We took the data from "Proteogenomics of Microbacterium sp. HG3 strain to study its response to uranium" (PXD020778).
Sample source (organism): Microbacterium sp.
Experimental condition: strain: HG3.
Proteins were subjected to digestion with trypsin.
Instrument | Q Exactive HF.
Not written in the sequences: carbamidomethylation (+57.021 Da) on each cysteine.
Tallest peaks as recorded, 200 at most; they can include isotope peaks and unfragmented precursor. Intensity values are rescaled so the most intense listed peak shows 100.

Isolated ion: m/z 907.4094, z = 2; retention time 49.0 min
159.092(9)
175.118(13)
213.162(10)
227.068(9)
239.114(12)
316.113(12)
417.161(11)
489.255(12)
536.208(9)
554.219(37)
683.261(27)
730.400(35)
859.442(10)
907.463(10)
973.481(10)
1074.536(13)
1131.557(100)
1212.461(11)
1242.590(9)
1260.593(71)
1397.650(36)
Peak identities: 175.12 [y1 +R] | 489.26 [y4 +WGA] | 730.40 [y7 +GAL] | 859.44 [y8 +E] | 973.48 [y9 +N] | 1074.54 [y10 +T] | 1131.56 [y11 +G] | 1260.59 [y12 +E] | 1397.65 [y13 +H] | 316.11 [b3 +[Acetyl]-SDA] | 417.16 [b4 +T] | 554.22 [b5 +H] | 683.26 [b6 +E] | 1242.59 [y12-H2O] | 227.07 [b2-H2O] | 536.21 [b5-H2O] | 239.11 [internal TH] | 159.09 [immonium W]
Putative IDs:
1. [Acetyl]-SDATHEGTNEGALWGAR 0.99
Mods: acetylation on the N-terminus; Monoisotopic mass: 1812.8027 Da; Error: +0.9 ppm; Cleavages seen: 10 of 16; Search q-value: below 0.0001; Observed mass: 1812.804 Da